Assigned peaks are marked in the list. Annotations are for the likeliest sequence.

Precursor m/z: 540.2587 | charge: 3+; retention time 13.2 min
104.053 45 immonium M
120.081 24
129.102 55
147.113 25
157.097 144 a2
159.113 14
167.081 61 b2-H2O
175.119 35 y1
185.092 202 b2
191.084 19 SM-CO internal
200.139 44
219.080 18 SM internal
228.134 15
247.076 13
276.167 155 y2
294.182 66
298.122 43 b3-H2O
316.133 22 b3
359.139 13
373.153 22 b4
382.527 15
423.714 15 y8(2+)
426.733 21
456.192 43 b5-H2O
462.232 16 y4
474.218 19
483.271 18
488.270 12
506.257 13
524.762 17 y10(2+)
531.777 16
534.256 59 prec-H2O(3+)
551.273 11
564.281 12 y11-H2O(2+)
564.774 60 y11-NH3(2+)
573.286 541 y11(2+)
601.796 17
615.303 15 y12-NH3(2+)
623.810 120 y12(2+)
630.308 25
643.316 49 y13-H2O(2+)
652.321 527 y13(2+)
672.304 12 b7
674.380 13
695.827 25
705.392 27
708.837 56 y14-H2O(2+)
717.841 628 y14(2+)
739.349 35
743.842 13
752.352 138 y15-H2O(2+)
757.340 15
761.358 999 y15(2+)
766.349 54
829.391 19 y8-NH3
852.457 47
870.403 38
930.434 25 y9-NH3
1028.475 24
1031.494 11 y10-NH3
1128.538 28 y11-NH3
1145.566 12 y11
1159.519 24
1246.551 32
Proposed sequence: PSMGTPTTGGNRGETR, 99%
Modifications: none; Mass error: +0.8 ppm; Bonds covered: 11 of 15; Source protein: Dihydrolipoyllysine-residue succinyltransferase component of 2-oxoglutarate dehydrogenase complex (Celly_1821, F0RC10); Taxon: Cellulophaga lytica; Measured neutral mass: 1617.754 Da

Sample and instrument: Species listed for the study: Cellulophaga lytica and Pseudosulfitobacter pseudonitzschiae. Cells harvested from RMAR agar plates, lysed in SDS/DTT buffer by sonication, digested using protein aggregation capture on microparticles; nano-LC (nLC1000) Orbitrap Exploris 480 data-dependent MS/MS, label-free quantification with MaxQuant. Conditions of this sample: material: cells from agar colonies; medium: RMAR agar (1.2% agar). Proteins were digested with trypsin. Mass spectrometer: Orbitrap Exploris 480. Fragmentation method: HCD.